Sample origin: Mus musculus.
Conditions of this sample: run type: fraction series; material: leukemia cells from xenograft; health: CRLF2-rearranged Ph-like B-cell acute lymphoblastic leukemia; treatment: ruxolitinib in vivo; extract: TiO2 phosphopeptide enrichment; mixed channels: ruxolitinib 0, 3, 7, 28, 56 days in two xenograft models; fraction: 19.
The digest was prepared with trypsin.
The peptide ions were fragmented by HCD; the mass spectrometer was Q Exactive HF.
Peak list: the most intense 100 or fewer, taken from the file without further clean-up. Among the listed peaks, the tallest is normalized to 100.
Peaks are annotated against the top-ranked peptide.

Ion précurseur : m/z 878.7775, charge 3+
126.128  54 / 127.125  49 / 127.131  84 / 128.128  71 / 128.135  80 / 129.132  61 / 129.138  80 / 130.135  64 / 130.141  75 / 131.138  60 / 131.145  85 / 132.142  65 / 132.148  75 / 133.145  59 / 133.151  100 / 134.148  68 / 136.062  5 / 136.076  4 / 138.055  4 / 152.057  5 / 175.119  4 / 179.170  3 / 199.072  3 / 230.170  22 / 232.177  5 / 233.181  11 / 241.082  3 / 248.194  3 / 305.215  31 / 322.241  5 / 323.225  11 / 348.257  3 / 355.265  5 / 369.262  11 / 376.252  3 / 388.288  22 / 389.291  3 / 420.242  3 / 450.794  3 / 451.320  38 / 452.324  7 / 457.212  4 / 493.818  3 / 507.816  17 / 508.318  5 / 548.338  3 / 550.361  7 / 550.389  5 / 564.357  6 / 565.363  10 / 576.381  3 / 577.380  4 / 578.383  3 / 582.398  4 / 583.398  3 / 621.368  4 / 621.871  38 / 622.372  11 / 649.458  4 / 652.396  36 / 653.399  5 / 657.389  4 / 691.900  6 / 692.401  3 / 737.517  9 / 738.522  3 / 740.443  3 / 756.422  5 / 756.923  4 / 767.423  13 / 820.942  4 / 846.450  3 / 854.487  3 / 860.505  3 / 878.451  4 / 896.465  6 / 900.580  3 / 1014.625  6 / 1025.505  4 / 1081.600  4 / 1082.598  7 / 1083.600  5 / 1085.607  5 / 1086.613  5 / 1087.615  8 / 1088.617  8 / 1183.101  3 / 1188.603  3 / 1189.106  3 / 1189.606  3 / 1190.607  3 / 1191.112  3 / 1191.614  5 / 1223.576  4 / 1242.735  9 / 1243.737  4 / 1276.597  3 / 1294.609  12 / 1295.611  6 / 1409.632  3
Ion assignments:
- reporter, 133.15
- reporter, 131.15
- reporter, 127.13
- reporter, 129.14
- reporter, 128.14
- reporter, 130.14
- reporter, 132.15
- reporter, 128.13
- reporter, 134.15
- reporter, 132.14
- reporter, 130.14
- reporter, 129.13
- reporter, 131.14
- reporter, 133.15
- reporter, 126.13
- reporter, 127.13
- y1+, 451.32
- b5++, 621.87
- y3+, 652.40
- whole tag, 305.22
- b3++, 507.82
- y4+, 767.42
- y9-H3PO4+, 1294.61
- b5++ isotope, 622.37
- b1++, 369.26
- y2+, 565.36
- b1+, 737.52
- b5+, 1242.74
- y1+ isotope, 452.32
- b7-H3PO4++, 691.90
- b3+, 1014.63
- y5+, 896.47
- b4++, 564.36
- y9-H3PO4+ isotope, 1295.61
- y3+ isotope, 653.40
- b3++ isotope, 508.32
- b8-H3PO4++, 756.42
- b6++, 657.39
- b9-H3PO4++, 820.94
- Imm-Y, 136.08
- y8-H3PO4+, 1223.58
- b8-H3PO4++ isotope, 756.92
- b5+ isotope, 1243.74
- y6+, 1025.51
- b2++, 450.79
- b2+, 900.58
- y10-H3PO4+, 1409.63
- y2-NH3+, 548.34
- b7-H3PO4++ isotope, 692.40
- b1+ isotope, 738.52
Putative peptide: (tmtpro)-K(tmtpro)YNLDAS(ph)EEEDSNK(tmtpro) (0.99)
Calculated mass: 2633.3043 Da
Intensity explained: 85%
Bonds covered: 12 of 13
From protein: Zinc finger Ran-binding domain-containing protein 2 (Zranb2, Q9R020)
Position in protein: 182-195
Neutral mass: 2633.311 Da
Cleavage: one end was not made by the enzyme
Residues the ladder does not order: S7-E8